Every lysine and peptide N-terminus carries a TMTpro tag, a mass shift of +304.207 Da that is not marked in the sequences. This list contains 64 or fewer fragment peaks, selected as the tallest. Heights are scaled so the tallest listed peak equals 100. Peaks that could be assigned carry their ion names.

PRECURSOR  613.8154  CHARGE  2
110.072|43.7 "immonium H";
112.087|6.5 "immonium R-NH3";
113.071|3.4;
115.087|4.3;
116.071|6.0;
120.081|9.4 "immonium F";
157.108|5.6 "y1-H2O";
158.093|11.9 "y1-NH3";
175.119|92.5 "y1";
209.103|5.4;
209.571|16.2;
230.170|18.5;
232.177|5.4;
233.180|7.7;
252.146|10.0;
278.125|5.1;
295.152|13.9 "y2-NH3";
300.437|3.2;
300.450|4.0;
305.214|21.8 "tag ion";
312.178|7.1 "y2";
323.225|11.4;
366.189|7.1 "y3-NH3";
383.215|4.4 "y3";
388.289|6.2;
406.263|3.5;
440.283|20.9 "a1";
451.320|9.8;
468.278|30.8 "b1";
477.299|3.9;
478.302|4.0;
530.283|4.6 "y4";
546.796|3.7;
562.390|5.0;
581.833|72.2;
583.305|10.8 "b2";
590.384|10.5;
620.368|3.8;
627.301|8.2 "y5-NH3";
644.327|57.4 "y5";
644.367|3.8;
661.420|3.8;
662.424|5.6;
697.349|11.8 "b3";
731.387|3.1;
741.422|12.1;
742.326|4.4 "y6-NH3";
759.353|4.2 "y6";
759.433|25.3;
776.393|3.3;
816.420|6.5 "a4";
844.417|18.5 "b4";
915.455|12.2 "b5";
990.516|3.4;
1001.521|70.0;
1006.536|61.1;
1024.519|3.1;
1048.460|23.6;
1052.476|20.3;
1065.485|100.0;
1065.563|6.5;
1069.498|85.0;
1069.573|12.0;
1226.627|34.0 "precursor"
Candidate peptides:
#1 YDNFAHR (near certain)
Mods: only the fixed ones; Calculated mass: 1225.6165 Da; Precursor mass error: -0.2 ppm; Intensity explained: 40%; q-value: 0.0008; Neutral mass: 1225.616 Da

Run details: The sample comes from Homo sapiens. Protein cleavage by trypsin. The mass spectrometer was Q Exactive HF-X. Where isotope peaks gave a fragment's charge, it was converted to its singly charged m/z.